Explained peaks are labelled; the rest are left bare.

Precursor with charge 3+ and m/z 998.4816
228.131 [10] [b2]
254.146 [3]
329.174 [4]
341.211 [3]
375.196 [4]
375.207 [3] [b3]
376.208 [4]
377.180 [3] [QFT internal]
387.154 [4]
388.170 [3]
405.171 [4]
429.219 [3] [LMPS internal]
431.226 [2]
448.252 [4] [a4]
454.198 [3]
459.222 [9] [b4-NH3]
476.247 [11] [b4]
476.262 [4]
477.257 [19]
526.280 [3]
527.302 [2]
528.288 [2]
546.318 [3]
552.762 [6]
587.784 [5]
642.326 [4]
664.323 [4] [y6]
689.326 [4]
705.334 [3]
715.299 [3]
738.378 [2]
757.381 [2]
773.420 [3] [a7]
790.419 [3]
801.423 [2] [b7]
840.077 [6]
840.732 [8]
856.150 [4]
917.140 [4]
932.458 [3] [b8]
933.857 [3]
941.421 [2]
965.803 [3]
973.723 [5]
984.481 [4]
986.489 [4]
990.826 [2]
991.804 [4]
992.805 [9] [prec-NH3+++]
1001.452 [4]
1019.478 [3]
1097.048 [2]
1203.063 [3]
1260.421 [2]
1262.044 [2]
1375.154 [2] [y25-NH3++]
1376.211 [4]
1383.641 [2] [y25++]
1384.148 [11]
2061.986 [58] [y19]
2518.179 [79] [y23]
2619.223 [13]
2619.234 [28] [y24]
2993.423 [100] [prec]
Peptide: VQFTPDLMPSDILGTEVLEEDHGTGHR
Certainty: 60%
Close rivals: nothing close

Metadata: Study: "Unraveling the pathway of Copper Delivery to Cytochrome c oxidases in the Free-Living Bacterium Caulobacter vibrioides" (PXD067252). The biological material was derived from Caulobacter vibrioides NA1000. Sample details: strain: NA1000; material: whole cells. The proteins had been digested by trypsin. These spectra were measured on timsTOF Pro.